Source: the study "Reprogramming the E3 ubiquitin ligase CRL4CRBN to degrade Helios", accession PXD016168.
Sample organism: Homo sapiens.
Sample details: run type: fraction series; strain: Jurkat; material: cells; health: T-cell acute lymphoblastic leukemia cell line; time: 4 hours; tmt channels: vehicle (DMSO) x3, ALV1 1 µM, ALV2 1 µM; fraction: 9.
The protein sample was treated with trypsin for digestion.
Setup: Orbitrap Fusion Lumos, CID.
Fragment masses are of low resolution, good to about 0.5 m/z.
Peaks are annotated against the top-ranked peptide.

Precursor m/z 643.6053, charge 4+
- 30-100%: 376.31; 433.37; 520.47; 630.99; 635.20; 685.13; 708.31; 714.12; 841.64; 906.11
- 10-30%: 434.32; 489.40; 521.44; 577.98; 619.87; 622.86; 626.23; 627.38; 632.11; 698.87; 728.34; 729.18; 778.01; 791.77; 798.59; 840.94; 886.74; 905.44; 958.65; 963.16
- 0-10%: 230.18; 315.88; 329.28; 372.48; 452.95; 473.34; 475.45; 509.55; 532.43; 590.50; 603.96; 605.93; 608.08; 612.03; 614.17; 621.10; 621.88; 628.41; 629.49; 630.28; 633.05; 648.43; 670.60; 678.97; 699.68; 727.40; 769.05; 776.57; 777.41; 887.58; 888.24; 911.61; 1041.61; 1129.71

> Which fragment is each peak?
376.31 = y1; 433.37 = y2; 434.32 = y2 13C; 452.95 = b7++; 509.55 = b8++; 520.47 = y3; 698.87 = b11++; 708.31 = y18+++; 714.12 = y11++; 769.05 = y12-H2O++; 778.01 = y12++; 791.77 = b13++; 840.94 = b14++; 905.44 = b15++

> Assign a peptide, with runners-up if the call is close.
(tmt)-GYVVGQALQLHADVENQSGK(tmt)
P(correct): 0.99